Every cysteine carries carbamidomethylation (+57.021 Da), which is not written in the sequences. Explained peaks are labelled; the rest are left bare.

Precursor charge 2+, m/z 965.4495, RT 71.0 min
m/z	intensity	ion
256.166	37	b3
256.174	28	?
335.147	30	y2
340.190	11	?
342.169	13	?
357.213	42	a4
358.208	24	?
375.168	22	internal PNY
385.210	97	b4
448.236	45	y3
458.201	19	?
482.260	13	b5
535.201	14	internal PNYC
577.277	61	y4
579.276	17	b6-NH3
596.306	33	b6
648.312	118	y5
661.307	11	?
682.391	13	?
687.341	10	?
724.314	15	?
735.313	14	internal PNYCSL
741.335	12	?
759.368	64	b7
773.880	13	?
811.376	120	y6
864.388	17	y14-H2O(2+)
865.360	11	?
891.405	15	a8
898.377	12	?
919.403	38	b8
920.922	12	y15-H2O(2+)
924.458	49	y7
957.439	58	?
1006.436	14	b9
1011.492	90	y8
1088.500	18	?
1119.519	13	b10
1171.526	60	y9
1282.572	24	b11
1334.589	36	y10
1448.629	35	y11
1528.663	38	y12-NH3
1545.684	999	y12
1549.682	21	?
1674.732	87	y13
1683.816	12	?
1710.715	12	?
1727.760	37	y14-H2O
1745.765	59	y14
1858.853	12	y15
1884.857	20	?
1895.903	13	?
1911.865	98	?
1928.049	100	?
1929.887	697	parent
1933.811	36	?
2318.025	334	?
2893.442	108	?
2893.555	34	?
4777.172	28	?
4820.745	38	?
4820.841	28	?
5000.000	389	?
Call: ALAEPNYCSLYAELCR - 99%
Modified residues: only the fixed ones; Precursor mass error: +4.3 ppm; Share of listed intensity explained: 67%; Backbone bonds with an ion: 14 of 15; Neutral mass: 1928.884 Da; Order not fixed by the main ion series: C15-R16

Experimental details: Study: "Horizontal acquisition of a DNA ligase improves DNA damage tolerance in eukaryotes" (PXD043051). The biological source of the sample is Adineta vaga. The sample: material: whole animal soluble protein extract. The digest was prepared with trypsin. Instrument: timsTOF Pro.